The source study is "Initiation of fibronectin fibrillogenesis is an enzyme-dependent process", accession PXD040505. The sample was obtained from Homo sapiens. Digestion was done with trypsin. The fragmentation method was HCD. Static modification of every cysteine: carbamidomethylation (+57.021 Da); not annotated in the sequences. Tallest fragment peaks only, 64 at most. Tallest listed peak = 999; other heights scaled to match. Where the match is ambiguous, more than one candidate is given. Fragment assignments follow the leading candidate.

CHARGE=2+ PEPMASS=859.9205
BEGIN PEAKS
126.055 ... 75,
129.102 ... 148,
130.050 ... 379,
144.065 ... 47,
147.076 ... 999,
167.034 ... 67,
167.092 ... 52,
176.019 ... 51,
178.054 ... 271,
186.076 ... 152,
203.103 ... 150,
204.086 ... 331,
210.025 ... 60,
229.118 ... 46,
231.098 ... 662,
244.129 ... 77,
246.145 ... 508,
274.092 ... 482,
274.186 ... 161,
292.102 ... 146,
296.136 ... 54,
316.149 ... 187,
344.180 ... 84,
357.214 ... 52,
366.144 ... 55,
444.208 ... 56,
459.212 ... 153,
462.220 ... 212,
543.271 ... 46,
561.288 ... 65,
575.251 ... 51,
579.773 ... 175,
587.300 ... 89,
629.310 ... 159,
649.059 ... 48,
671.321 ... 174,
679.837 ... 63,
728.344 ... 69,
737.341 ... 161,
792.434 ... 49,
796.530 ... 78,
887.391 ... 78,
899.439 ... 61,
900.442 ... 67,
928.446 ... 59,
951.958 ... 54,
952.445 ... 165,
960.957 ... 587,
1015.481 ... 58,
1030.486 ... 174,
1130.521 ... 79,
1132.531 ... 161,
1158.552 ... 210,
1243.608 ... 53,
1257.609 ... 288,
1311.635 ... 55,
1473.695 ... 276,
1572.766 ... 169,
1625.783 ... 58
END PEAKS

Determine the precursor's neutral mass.
1717.826 Da. Working: subtract the proton mass 1.00728 from the m/z, then multiply by 2.

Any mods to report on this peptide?
Modifications to report: none.

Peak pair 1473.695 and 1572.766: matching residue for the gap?
Measured gap 99.071 versus residue mass 99.068: a match to valine (V).

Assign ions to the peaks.
ion	m/z
y1	147.08
y2	246.15
y4	462.22
y5	561.29
y10	1132.53
b2	231.10
b3	344.18
b4	459.21
b5	587.30
b8	899.44
b9	1030.49
b10	1158.55
b10++	579.77
b11	1257.61
b11++	629.31
b12++	679.84
b13	1473.70
b13++	737.34
b14	1572.77
y1-NH3	130.05
y2-NH3	229.12
y4-H2O	444.21
y5-H2O	543.27
y11-NH3	1243.61
b12-NH3++	671.32
b13-H2O++	728.34
a2	203.10
DK internal	244.13
VTD internal	316.15
IDK internal	357.21
b8 iso1	900.44

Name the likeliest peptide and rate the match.
* TEIDKPSQMQVTDVQ (0.99)

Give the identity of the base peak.
m/z 147.076 represents y1, namely the last residue (Q), charge 1+.

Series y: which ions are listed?
y1, y2, y4, y5 and y10.

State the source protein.
Fibronectin (FN1, P02751), residues 1631 to 1645.